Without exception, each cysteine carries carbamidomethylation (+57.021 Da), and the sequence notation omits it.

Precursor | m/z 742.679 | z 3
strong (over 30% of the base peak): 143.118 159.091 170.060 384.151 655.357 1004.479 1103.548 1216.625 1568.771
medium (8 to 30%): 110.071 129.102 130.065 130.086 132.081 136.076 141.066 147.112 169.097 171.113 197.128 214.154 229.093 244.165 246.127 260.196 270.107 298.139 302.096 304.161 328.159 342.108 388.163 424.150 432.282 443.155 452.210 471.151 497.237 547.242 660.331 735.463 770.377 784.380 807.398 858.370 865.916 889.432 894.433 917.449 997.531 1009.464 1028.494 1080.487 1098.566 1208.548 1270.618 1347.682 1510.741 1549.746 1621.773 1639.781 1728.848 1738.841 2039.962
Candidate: WGDEVEYMLVSFDHENKK [very strong]
Modified residues: none
Molecular formula: C100H144N24O32S
Share of listed intensity explained: 39%
Cleavages seen: 12 of 17
Neutral mass: 2225.015 Da
Stretches of unproven order: G2-E4, H14-K17
Assigned peaks: immonium H (110.071) | y1-H2O (129.102) | y1-NH3 (130.086) | immonium Y (136.076) | y1 (147.112) | immonium W (159.091) | GDE internal (302.096) | y5 (655.357) | y6 (770.377) | y7 (917.449) | y8 (1004.479) | y9 (1103.548) | y10 (1216.625) | y11 (1347.682) | y12 (1510.741) | y13-H2O (1621.773) | y13 (1639.781) | y14 (1738.841) | y17 (2039.962)

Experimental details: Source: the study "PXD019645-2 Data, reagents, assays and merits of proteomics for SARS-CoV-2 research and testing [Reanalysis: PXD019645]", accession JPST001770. Digestion enzyme: trypsin. For these measurements the instrument was Orbitrap Fusion Lumos.